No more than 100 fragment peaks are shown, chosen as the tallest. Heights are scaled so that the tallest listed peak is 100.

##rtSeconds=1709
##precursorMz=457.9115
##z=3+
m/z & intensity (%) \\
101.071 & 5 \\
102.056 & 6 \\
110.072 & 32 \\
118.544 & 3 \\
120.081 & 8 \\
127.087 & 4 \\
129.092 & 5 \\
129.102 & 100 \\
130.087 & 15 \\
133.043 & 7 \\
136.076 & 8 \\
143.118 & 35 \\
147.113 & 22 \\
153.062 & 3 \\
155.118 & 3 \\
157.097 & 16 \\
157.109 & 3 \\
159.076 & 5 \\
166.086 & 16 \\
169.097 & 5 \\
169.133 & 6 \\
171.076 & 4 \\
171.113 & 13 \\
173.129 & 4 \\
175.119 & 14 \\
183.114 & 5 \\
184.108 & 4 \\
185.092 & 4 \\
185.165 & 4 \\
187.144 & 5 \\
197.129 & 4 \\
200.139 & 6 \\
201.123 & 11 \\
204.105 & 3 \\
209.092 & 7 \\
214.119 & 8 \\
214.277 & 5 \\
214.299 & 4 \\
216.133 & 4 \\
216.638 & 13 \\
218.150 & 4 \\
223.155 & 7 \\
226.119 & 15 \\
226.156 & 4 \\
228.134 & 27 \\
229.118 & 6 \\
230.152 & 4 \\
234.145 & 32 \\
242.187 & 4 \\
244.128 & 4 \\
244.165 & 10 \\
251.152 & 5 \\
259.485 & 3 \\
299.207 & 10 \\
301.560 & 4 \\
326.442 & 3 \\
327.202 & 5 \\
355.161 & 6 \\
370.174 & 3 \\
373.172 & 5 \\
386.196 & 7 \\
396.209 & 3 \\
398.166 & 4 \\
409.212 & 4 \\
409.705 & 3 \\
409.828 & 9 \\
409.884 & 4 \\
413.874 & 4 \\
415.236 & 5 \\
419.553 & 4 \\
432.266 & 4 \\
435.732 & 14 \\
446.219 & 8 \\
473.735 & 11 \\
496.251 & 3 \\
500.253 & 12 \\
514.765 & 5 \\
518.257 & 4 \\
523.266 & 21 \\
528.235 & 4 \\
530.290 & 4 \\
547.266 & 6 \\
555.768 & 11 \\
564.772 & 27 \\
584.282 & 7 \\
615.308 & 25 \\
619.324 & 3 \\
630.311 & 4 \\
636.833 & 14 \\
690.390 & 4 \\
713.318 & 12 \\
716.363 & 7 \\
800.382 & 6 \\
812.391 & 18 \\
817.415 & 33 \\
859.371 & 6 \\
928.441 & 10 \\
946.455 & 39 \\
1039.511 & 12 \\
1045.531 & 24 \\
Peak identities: Imm-E = 102.056, a2 = 129.102, y1-NH3 = 130.087, y1 = 147.113, b2 = 157.097, y3-H2O++ = 166.086, b3 = 214.119, y2-H2O = 216.133, int. GGI = 228.134, y2 = 234.145, a4 = 299.207, b4 = 327.202, y7++ = 409.212, y4 = 446.219, y8++ = 473.735, y9++ = 523.266, y12++ = 636.833, y6 = 716.363, y7-NH3 = 800.382, y7 = 817.415, y8-H2O = 928.441, y8 = 946.455, y9 = 1045.531
Best match: VGGIVETNRPDSK [99%]
Backbone bonds with an ion: 10 of 12
Precursor neutral mass: 1370.713 Da
Stretches of unproven order: N8-R9, P10-D11

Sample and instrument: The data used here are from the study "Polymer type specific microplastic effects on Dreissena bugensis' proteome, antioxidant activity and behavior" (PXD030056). Source species: Dreissena rostriformis bugensis. Recorded for this sample: material: digestive gland. Proteins were subjected to digestion with trypsin. Mass spectrometer used: Q Exactive HF-X.